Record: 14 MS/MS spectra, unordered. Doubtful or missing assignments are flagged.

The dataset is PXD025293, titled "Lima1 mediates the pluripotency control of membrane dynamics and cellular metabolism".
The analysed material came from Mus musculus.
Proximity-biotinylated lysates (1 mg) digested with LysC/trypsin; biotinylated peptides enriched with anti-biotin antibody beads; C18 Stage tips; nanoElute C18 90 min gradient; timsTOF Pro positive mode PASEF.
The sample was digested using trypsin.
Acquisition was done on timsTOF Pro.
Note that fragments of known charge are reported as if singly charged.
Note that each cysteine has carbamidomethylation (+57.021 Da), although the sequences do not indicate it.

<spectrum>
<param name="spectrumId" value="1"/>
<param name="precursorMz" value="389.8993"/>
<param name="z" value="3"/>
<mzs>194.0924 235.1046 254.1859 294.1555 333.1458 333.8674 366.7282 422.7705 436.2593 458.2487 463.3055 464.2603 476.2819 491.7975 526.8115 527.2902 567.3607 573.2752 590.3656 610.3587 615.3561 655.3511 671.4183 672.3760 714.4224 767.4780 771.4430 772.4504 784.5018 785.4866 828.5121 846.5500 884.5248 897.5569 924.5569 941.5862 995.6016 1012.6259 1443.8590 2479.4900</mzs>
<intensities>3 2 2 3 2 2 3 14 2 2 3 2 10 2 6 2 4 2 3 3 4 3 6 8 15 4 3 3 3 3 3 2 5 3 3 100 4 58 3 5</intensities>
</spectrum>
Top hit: not identified

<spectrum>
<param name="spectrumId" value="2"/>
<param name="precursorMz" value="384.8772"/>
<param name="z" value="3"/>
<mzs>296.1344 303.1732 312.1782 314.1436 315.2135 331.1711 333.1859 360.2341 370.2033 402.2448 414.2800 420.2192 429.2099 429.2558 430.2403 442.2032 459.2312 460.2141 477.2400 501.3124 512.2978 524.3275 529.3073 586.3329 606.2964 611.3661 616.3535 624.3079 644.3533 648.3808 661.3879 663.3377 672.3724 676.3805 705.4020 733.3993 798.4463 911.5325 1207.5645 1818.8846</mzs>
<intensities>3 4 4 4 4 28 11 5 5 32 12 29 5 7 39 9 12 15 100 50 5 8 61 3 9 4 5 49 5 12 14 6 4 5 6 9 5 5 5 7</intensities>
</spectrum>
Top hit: none found

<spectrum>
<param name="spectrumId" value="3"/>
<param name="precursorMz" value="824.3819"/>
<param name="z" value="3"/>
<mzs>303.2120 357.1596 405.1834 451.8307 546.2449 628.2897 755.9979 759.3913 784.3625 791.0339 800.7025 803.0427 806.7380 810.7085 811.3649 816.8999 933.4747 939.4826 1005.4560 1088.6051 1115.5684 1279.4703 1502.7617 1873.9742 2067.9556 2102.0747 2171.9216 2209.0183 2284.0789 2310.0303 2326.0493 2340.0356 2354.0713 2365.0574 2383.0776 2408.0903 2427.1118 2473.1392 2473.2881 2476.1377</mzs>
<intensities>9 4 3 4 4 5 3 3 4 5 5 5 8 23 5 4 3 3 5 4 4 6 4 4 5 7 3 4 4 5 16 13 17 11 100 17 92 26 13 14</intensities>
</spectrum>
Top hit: none found

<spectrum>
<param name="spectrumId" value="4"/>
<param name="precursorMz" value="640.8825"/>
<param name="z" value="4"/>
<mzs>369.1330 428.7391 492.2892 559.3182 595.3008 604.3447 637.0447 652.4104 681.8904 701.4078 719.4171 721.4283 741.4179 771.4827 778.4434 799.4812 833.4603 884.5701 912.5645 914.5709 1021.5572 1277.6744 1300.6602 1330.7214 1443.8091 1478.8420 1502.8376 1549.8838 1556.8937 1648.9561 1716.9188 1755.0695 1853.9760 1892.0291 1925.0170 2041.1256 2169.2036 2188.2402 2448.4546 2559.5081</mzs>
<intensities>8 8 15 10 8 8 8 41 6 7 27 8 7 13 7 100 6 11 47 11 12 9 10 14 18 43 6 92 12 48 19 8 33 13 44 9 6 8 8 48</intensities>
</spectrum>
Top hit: unassigned

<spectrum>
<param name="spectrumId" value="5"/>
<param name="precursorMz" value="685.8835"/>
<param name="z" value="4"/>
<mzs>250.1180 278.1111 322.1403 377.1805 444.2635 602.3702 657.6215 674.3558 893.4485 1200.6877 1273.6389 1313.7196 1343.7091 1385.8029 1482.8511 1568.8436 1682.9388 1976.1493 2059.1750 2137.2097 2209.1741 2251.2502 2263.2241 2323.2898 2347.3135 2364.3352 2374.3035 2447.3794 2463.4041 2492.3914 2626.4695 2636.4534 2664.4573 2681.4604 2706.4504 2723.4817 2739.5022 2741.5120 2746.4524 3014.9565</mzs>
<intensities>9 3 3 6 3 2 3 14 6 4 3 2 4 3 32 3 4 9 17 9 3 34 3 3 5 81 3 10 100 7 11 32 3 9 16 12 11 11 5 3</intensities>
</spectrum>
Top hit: unidentified

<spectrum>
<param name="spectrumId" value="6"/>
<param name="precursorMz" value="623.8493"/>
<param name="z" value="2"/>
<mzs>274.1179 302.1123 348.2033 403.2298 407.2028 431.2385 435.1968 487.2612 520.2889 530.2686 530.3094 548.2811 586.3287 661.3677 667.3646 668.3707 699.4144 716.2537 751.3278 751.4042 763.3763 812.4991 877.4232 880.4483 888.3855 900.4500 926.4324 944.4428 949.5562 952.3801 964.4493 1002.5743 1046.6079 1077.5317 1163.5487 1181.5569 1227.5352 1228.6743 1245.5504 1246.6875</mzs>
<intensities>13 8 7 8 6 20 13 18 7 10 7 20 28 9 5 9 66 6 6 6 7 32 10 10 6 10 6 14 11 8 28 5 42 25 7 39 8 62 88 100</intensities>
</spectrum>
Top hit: unassigned

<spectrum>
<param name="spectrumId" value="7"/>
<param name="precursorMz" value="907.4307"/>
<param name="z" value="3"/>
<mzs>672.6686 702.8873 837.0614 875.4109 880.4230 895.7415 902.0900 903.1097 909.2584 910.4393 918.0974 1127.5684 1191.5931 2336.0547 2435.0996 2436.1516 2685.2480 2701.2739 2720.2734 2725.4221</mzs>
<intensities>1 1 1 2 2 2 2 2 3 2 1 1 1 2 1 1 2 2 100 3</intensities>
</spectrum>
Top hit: none found

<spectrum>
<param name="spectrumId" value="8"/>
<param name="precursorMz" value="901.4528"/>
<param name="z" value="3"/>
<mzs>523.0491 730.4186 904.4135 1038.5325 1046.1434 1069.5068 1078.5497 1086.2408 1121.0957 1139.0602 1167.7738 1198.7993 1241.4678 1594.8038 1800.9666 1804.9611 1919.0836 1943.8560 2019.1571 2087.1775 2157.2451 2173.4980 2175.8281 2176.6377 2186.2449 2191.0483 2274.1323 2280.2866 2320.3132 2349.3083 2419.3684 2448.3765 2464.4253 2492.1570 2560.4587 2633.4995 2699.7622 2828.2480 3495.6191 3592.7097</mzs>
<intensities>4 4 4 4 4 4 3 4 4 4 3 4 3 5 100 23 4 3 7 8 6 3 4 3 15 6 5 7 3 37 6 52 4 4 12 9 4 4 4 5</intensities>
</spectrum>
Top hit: no confident match

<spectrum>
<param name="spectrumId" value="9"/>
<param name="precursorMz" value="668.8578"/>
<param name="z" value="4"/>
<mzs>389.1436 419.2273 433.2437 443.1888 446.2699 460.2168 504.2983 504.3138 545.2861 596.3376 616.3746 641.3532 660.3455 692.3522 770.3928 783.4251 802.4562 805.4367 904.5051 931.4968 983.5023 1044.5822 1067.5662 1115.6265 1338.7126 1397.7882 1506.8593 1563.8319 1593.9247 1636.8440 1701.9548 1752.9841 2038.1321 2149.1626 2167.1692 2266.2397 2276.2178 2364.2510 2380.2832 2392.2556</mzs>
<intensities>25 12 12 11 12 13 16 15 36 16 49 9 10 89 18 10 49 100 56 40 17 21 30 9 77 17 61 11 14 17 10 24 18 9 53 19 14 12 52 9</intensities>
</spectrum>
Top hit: no reliable match

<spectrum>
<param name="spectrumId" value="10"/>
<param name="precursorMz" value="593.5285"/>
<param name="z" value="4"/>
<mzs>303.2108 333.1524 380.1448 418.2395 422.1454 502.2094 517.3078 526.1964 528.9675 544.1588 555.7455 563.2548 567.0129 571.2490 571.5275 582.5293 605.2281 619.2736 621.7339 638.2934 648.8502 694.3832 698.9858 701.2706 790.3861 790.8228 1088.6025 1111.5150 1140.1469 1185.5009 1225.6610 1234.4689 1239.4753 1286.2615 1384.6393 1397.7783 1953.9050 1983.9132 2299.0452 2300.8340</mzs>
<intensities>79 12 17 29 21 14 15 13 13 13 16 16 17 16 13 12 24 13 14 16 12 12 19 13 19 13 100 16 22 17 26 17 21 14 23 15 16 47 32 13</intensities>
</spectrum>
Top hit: no peptide assigned

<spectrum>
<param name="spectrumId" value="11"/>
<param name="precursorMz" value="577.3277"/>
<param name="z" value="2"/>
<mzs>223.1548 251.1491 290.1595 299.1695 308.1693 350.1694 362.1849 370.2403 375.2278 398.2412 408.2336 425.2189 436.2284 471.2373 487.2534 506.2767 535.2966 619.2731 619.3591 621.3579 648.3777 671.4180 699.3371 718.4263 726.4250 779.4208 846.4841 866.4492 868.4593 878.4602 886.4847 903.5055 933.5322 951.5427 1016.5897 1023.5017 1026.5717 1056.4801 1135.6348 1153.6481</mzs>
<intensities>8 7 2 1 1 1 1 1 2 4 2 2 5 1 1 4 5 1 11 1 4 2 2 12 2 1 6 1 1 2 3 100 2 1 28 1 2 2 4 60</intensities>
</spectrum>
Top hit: HLGNLWASKK - 75%
Assignments: 903.5055 [y8], 1153.6481 [prec], 1016.5897 [y9], 619.3591 [y5], 223.1548 [a2], 251.1491 [b2], 846.4841 [y7], 535.2966 [b5], 398.2412 [int LGNL], 886.4847 [y8-NH3], 290.1595 [b3-H2O], 471.2373 [int GNLW], 308.1693 [b3]

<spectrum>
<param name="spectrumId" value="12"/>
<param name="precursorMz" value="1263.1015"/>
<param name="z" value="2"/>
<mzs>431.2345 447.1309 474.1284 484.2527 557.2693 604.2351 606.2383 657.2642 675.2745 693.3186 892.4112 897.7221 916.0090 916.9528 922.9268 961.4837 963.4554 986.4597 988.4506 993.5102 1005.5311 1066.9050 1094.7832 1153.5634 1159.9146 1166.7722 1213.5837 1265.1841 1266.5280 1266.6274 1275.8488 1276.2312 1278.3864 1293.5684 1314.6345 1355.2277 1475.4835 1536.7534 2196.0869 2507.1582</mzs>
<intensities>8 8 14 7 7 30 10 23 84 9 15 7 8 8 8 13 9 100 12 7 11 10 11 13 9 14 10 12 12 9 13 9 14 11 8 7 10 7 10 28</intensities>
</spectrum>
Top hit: unassigned

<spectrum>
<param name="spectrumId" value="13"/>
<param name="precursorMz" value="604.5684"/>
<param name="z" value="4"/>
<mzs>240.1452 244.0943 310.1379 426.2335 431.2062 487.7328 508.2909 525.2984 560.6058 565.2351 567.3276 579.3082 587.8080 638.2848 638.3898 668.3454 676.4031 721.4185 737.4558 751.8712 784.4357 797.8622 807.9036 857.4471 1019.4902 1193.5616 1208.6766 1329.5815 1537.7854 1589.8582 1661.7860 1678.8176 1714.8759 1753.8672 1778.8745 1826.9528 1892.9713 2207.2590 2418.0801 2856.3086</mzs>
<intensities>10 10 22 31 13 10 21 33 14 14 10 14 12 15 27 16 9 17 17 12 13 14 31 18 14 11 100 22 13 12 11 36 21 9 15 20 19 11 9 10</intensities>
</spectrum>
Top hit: not identified

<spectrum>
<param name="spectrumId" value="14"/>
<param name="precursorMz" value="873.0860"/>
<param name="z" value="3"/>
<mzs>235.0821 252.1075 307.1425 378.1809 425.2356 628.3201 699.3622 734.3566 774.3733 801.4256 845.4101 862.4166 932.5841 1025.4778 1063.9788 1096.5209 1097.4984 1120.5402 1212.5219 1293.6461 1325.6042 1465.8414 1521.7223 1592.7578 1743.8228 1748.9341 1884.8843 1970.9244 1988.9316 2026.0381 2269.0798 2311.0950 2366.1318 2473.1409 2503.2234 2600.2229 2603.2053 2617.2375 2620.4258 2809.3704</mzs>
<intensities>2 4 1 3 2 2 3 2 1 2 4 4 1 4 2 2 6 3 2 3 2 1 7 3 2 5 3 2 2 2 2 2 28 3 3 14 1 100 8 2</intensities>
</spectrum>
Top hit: unassigned